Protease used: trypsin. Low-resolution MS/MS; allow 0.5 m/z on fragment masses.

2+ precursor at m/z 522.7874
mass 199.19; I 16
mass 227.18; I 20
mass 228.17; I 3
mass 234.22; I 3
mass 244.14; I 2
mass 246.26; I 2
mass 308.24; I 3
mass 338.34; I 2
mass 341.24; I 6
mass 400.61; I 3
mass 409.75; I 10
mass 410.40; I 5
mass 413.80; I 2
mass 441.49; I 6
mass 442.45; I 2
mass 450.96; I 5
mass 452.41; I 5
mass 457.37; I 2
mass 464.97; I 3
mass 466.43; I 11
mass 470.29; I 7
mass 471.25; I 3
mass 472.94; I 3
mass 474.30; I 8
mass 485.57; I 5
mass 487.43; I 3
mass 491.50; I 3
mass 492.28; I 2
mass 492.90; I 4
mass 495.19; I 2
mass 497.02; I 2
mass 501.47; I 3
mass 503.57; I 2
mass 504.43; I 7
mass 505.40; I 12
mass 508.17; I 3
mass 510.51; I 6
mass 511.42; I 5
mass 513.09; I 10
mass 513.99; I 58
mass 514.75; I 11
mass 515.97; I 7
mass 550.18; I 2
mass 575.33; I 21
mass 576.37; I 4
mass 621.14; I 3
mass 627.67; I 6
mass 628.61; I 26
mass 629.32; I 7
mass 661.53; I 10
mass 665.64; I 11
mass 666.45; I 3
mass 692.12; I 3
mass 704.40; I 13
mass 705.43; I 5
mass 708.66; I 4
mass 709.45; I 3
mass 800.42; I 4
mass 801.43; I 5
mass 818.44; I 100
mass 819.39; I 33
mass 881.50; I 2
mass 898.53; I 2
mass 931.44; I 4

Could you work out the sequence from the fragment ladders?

With a charge of 2+, the precursor at m/z 522.7874 amounts to 1043.560 Da as a neutral molecule.

y series, C-terminal residue first, counted from water plus a proton (19.018):
y2 246.26: +227.24 = a mass that would fit A + R, or K/Q + V, or L/I + N
y4 474.30: +228.04 = a mass that would fit D + L/I, or E + V, or M + P, or N + N
y5 575.33: +101.03 = T
y6 704.40: +129.07 = E
y7 818.44: +114.04 = N
y8 931.44: +113.00 = L/I
From: last y ion; to: whole peptide (MH+); difference: 113.13 = L/I

b series | from N-terminus | start H+ (1.007):
b2 227.18: +226.17 = a mass that would fit E + P, or L/I + L/I
b3 341.24: +114.06 = N
b4 470.29: +129.05 = E
b? 898.53: +428.24 = an unresolved gap
Between the last b ion and the whole peptide (MH+ - H2O): 128.03 = K/Q

Between the cleavages of b 898.53 and y 246.26, by the precursor mass: 99.22 = V

Combined: LLNET(228.04 Da)V(K/Q). These steps give only the mass of each gap. I and L are not distinguished.

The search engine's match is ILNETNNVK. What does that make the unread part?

228.04: NN, 228.086 by calculation
Its calculated mass is 1043.561 Da, and the precursor gives 1043.560.

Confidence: firm
Annotated peaks:
  199.19 a2
  227.18 b2
  246.26 y2
  341.24 b3
  409.75 y7++
  466.43 y8++
  470.29 b4
  471.25 b4 13C
  474.30 y4
  513.99 precursor-H2O++
  575.33 y5
  576.37 y5 13C
  704.40 y6
  705.43 y6 13C
  800.42 y7-H2O
  801.43 y7-NH3
  818.44 y7
  819.39 y7 13C
  881.50 b8-NH3
  898.53 b8
  931.44 y8